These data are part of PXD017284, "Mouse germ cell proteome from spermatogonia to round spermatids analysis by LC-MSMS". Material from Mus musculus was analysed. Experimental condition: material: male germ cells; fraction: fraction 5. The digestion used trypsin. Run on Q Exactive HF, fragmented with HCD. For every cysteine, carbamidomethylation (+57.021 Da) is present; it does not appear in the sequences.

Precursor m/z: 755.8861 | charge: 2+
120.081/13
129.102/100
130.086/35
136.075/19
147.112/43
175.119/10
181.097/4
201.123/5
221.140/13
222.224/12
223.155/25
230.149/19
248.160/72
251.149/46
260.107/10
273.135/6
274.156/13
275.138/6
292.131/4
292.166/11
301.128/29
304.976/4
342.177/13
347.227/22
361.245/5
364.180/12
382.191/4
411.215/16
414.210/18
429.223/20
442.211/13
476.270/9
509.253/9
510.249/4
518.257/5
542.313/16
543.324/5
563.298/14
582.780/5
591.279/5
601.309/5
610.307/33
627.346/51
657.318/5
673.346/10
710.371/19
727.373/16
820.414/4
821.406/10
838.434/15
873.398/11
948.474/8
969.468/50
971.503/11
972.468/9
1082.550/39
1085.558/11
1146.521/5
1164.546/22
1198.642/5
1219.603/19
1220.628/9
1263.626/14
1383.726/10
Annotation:
- 147.112: y1 +K
- 248.160: y2 +T
- 347.227: y3 +V
- 476.270: y4 +E
- 563.298: y5 +S
- 710.371: y6 +F
- 838.434: y7 +Q
- 969.468: y8 +M
- 1082.550: y9 +L
- 1219.603: y10 +H
- 610.307: y10^2+
- 292.166: b2 +KY
- 429.223: b3 +H
- 542.313: b4 +L
- 673.346: b5 +M
- 948.474: b7 +QF
- 518.257: b8^2+ +S
- 1164.546: b9 +E
- 582.780: b9^2+
- 1263.626: b10 +V
- 129.102: y1-H2O
- 130.086: y1-NH3
- 230.149: y2-H2O
- 820.414: y7-H2O
- 821.406: y7-NH3
- 601.309: y10-H2O^2+
- 274.156: b2-H2O
- 275.138: b2-NH3
- 411.215: b3-H2O
- 509.253: b8-H2O^2+
- 201.123: int(VT)
- 223.155: int(HL-CO)
- 251.149: int(HL)
- 260.107: int(MQ)
- 273.135: int(YH-CO)
- 301.128: int(YH)
- 382.191: int(HLM)
- 414.210: int(YHL)
- 510.249: int(HLMQ)
- 120.081: immonium F
- 136.075: immonium Y
Shortlist:
* KYHLMQFSEVTK (99%)
Calculated mass: 1509.7650 Da | Precursor mass error: -4.9 ppm | Matched intensity: 78% | Species: Mus musculus | Neutral mass: 1509.758 Da